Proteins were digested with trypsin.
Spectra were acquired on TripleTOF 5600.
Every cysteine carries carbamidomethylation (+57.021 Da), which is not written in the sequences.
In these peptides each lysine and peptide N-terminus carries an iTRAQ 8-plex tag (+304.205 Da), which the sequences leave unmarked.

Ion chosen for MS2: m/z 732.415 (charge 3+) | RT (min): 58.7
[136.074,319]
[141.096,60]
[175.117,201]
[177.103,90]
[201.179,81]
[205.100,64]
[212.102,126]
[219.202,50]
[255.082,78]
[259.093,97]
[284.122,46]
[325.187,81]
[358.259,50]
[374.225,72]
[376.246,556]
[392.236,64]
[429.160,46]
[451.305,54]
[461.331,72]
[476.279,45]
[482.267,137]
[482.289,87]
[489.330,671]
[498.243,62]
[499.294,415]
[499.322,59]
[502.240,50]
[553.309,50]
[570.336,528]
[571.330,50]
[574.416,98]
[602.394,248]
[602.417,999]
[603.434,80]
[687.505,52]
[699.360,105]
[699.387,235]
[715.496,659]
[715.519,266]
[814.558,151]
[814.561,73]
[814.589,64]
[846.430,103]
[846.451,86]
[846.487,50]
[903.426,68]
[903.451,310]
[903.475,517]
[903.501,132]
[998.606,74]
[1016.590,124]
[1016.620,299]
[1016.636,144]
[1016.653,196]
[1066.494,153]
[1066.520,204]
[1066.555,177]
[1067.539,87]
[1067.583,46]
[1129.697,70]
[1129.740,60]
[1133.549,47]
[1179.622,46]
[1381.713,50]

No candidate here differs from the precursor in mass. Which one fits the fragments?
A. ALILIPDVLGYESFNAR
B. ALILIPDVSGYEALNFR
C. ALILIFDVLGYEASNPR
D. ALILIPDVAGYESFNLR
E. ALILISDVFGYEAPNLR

E
The counts of b and y ions that match are 5 for A, 5 for B, 5 for C, 5 for D and 9 for E.

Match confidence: firm, 99%
Matched peaks: {"136.074": "imm. Y", "175.117": "y1", "212.102": "int. PN", "325.187": "int. PNL", "376.246": "b1", "461.331": "a2", "482.267": "y4-NH3", "489.330": "b2", "499.294": "y4", "553.309": "y5-NH3", "570.336": "y5", "574.416": "a3", "602.417": "b3", "687.505": "a4", "715.496": "b4", "1066.520": "y9", "1129.697": "b8"}